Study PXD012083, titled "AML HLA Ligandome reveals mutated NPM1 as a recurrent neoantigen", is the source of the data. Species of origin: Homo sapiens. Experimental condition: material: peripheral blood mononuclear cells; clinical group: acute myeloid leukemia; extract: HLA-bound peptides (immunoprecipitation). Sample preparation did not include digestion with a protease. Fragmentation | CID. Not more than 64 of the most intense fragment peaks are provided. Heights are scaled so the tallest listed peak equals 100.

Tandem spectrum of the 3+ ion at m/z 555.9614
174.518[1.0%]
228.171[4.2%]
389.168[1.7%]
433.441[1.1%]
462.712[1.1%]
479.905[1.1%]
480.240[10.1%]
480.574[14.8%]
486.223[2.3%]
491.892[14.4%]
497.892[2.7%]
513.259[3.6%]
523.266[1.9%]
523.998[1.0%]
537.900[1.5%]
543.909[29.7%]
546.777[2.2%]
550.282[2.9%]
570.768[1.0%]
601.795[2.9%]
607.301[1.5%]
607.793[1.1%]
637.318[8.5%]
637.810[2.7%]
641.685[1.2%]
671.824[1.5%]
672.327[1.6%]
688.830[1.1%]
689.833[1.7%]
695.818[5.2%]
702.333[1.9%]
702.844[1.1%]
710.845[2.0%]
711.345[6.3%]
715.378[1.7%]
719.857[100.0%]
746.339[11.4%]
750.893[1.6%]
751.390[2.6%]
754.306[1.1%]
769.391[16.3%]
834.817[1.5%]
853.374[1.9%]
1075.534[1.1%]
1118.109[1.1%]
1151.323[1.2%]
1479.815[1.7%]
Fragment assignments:
* 672.327 = y6
* 550.282 = y10++
* 607.301 = y11++ +N
* 719.857 = y13++ +PQ
* 480.240 = y13+++
* 769.391 = y14++ +V
* 513.259 = y14+++
* 228.171 = b2 +KV
* 715.378 = b13++
* 750.893 = b14++ +A
* 710.845 = y13-H2O++
* 711.345 = y13-NH3++
* 480.574 = y13+++ iso1
* 751.390 = b14++ iso1
Match: KVPQNQNGKSKGYAF, firm
Mods: none | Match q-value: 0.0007 | Neutral mass: 1664.862 Da | Residues the ladder does not order: P3-Q4, Q6-K9, S10-Y13